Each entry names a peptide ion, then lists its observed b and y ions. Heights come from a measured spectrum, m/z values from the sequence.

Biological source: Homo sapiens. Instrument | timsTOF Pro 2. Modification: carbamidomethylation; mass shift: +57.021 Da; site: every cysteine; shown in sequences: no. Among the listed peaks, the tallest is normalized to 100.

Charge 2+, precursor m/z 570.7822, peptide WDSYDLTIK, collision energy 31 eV
<pre>
361.245;18 "y3"
389.146;79 "b3"
474.329;32 "y4"
589.356;39 "y5"
752.419;17 "y6"
839.451;100 "y7"
954.478;70 "y8"
</pre>

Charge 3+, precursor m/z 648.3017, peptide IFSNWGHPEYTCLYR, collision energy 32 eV
<pre>
348.192;50 "b3"
551.255;58 "y8^2+"
611.297;100 "y4"
648.296;13 "y10^2+"
648.314;37 "b5"
712.345;66 "y5"
841.873;45 "y13^2+"
875.408;20 "y6"
915.407;49 "y14^2+"
1004.451;47 "y7"
1101.503;68 "y8"
1295.584;92 "y10"
</pre>

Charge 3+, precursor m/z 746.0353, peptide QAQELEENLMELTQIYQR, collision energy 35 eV
<pre>
457.204;14 "b4"
466.241;53 "y3"
525.783;82 "y8^2+"
570.288;69 "b5"
579.325;69 "y4"
707.383;36 "y5"
808.431;64 "y6"
921.515;15 "y7"
942.416;100 "b8"
1050.558;30 "y8"
1055.500;45 "b9"
1181.598;16 "y9"
</pre>